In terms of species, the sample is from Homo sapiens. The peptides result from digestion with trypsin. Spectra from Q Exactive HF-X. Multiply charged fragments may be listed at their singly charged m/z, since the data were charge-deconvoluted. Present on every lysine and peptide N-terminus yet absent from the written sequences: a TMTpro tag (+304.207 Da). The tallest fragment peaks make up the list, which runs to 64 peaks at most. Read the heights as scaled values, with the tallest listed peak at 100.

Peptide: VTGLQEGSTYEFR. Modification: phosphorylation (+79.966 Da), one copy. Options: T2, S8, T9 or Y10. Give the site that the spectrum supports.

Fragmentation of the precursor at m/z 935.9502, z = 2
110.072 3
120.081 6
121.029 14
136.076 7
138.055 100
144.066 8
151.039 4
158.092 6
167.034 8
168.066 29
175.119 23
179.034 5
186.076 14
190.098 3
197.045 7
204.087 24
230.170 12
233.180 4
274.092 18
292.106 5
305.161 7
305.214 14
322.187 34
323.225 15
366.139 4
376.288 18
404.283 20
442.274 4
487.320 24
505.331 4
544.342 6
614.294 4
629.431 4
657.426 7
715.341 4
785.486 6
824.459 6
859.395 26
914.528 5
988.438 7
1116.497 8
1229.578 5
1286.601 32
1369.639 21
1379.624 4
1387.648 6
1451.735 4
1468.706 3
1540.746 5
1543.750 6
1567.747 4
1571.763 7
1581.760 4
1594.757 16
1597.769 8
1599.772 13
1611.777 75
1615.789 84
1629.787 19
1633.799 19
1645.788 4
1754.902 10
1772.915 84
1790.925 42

What is seen for y7 at 859.395, y9 at 1116.497 and y11 at 1286.601 fits T2 and does not fit S8. y7 at 859.395, y9 at 1116.497 and y11 at 1286.601 will fit T2 but will not fit T9. A fit to y7 at 859.395, y9 at 1116.497 and y11 at 1286.601 is obtained with T2 and not with Y10. It is on T2, making the peptide VT(+79.97)GLQEGSTYEFR.

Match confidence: 99%
Assigned peaks:
- immonium F, 120.081
- immonium Y, 136.076
- y1-17, 158.092
- y1, 175.119
- y2-17, 305.161
- intact tag, 305.214
- y2, 322.187
- a1, 376.288
- b1, 404.283
- b2-98, 487.320
- b3-98, 544.342
- y4, 614.294
- b4-98, 657.426
- y5, 715.341
- b5-98, 785.486
- y7, 859.395
- b6-98, 914.528
- y8, 988.438
- y9, 1116.497
- y10, 1229.578
- y11, 1286.601
- y12-98, 1369.639
- b11-98, 1451.735